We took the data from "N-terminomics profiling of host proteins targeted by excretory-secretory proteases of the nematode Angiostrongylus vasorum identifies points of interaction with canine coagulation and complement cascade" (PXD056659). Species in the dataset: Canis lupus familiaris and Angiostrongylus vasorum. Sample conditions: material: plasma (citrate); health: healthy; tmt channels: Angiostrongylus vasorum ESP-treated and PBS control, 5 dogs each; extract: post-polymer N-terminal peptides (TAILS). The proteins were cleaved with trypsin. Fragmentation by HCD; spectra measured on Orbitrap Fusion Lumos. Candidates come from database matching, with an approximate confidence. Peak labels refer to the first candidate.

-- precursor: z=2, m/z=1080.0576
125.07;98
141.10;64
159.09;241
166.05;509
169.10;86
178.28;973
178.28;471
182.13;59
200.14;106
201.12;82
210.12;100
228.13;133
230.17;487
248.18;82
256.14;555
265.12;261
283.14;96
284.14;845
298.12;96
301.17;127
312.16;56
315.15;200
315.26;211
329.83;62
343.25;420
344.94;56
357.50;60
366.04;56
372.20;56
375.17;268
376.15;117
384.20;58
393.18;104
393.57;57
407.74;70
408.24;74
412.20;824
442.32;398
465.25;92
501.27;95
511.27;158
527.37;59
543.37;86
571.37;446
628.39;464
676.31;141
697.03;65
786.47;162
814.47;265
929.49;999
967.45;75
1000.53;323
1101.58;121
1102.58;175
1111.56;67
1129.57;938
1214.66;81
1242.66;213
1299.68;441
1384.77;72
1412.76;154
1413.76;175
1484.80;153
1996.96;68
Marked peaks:
* 166.05 = y1 +M[Oxidation]
* 265.12 = y2 +V
* 393.18 = y3 +Q
* 676.31 = y5 +PW
* 343.25 = b1 +[TMT6plex]-I
* 442.32 = b2 +V
* 571.37 = b3 +E
* 628.39 = b4 +G
* 814.47 = b5 +W
* 929.49 = b6 +D
* 1000.53 = b7 +A
* 1129.57 = b8 +E
* 1242.66 = b9 +I
* 1299.68 = b10 +G
* 1412.76 = b11 +L
* 201.12 = y2-CH4SO
* 375.17 = y3-H2O
* 376.15 = y3-NH3
* 1111.56 = b8-H2O
* 315.26 = a1
* 543.37 = a3
* 786.47 = a5
* 1101.58 = a8
* 1214.66 = a9
* 1384.77 = a11
* 141.10 = internal AP-CO
* 169.10 = internal AP
* 200.14 = internal QV-CO
* 228.13 = internal QV
* 256.14 = internal PW-CO
* 284.14 = internal PW
* 315.15 = internal WQ
* 412.20 = internal PWQ
* 511.27 = internal PWQV
* 159.09 = W immonium
* 230.17 = whole tag
* 1413.76 = b11 iso1
Proposed sequence: [TMT6plex]-IVEGWDAEIGLAPWQVM[Oxidation] 0.99
Molecular formula: C97[13C]4H152N21[15N]O28S
Precursor mass error: +1.6 ppm
Cleavages seen: 15 of 16
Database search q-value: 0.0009
Source protein: Prothrombin (F2, A0A8C0SEK6)
Residues: 363-379
Termini: one end was not made by the enzyme
Residues the ladder does not order: P13-W14